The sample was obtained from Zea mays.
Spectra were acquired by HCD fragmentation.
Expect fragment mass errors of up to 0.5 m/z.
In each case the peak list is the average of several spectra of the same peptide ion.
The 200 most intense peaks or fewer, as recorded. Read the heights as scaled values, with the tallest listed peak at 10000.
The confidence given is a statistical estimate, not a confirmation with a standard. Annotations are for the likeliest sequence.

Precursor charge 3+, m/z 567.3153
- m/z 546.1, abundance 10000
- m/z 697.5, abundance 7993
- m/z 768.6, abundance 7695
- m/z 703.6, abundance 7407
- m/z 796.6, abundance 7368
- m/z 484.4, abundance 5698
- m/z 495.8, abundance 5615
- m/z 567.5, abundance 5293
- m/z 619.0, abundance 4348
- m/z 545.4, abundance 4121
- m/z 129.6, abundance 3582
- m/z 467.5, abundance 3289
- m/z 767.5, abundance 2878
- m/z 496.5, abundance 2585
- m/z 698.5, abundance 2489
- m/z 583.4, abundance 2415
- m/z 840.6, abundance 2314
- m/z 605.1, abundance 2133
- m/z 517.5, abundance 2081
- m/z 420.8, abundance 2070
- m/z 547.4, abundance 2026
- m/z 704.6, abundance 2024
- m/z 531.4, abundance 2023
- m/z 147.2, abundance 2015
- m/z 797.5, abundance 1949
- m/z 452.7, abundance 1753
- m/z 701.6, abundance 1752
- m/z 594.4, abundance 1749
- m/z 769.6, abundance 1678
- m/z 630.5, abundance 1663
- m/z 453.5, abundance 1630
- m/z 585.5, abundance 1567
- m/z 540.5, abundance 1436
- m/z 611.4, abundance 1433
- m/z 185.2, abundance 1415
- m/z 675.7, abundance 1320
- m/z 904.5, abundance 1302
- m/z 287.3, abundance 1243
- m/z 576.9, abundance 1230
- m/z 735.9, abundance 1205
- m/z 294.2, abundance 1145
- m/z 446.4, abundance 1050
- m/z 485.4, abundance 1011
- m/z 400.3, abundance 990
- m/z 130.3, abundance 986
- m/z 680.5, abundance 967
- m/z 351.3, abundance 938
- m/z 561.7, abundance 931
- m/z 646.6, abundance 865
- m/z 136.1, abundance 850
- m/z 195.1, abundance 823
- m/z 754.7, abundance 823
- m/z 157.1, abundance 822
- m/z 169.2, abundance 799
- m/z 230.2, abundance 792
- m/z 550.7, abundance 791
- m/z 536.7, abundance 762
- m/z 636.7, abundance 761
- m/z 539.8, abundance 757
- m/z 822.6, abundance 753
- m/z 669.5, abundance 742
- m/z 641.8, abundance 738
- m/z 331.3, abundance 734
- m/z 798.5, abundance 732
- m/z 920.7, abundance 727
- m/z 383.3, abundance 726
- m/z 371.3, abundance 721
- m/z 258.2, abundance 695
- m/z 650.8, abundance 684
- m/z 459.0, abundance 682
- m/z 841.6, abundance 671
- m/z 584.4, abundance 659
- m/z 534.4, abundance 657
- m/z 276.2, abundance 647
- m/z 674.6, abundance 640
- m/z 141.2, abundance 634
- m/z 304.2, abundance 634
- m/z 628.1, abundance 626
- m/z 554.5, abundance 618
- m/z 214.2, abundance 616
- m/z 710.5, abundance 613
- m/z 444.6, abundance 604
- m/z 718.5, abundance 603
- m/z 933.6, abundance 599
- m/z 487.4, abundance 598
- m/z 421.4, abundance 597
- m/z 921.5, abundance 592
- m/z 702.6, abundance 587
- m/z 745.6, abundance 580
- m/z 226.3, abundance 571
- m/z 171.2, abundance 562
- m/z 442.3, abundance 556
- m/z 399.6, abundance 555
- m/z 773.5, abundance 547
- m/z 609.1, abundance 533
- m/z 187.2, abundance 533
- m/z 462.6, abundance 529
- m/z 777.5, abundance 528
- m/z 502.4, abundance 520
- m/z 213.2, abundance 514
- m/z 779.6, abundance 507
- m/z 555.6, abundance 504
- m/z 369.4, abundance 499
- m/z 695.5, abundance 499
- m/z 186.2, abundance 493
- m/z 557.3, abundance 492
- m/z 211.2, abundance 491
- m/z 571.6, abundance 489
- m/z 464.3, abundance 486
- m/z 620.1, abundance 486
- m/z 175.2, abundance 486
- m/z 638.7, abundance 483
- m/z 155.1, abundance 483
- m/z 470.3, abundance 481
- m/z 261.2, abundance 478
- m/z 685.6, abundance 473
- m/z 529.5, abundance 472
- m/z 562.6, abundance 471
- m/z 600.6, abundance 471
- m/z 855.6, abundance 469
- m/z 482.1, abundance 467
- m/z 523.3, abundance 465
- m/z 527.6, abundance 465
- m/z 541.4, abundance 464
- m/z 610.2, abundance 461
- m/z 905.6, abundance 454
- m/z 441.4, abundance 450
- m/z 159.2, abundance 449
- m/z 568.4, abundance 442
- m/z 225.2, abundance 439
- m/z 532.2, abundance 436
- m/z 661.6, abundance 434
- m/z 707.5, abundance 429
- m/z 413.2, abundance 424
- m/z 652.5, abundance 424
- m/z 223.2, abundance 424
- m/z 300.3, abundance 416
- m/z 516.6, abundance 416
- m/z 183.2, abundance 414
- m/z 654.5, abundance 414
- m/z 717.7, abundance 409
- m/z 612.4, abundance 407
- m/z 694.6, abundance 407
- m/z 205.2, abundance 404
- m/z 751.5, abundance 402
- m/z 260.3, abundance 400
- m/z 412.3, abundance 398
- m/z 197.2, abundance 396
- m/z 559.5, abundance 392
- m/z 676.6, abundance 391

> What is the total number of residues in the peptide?
15 amino acid residues.

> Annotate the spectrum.
y1 147.2
y2 294.2
y3 351.3
y4 464.3
y5 611.4
y6 710.5
y7 767.5
y8 904.5
y8++ 452.7
b3 369.4
b3++ 185.2
b4 484.4
b5 583.4
b6 697.5
b7 796.6
b8 933.6
b8++ 467.5
b9++ 495.8
b10++ 545.4
b11++ 619.0
b12++ 675.7
y5-NH3 594.4
b6-NH3 680.5
prec-H2O+++ 561.7
b4 M+1 485.4
b5 M+1 584.4
y5 M+1 612.4
b6 M+1 698.5
b7 M+1 797.5
y8 M+1 905.6

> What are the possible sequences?
1. RVLDVNVHGVFLGM(+15.99)K | 99%

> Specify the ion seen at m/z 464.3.
The signal at m/z 464.3 is annotated y4: the last 4 residues (LGMK), charge 1+.